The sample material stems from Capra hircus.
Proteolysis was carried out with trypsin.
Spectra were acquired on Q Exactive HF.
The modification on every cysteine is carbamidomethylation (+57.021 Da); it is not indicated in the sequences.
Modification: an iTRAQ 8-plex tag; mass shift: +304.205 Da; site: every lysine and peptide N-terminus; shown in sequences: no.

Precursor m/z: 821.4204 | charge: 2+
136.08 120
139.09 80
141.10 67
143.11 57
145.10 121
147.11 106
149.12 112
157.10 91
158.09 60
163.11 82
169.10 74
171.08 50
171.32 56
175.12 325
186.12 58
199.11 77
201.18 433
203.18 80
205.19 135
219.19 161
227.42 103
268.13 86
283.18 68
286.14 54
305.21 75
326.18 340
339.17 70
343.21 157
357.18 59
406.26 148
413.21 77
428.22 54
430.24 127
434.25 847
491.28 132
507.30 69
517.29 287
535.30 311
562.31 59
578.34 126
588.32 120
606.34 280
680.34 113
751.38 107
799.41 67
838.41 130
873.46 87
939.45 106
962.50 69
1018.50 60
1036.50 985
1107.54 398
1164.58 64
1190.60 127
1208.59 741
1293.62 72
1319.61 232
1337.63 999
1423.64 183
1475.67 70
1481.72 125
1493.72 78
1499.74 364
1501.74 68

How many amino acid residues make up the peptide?
Residue count: 13.

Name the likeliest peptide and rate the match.
ETAPTSAYSSPAR
Estimated probability: 0.99

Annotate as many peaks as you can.
1036.50 is y10 | 434.25 is b1 | 1208.59 is y12 | 1107.54 is y11 | 326.18 is y3-NH3 | 175.12 is y1 | 535.30 is b2 | 517.29 is b2-H2O | 606.34 is b3 | 343.21 is y3 | 406.26 is a1 | 838.41 is y8 | 430.24 is y4 | 1190.60 is y12-H2O | 578.34 is a3 | 588.32 is b3-H2O | 136.08 is imm. Y | 680.34 is y6 | 751.38 is y7 | 939.45 is y9 | 873.46 is b6-H2O | 268.13 is PTS-H2O internal | 199.11 is PT internal | 413.21 is y4-NH3 | 305.21 is tag ion | 169.10 is AP internal | 507.30 is a2 | 962.50 is b7 | 141.10 is AP-CO internal | 158.09 is y1-NH3 | 1018.50 is y10-H2O | 357.18 is APTS internal | 286.14 is PTS internal

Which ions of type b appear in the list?
b1, b2, b3 and b7.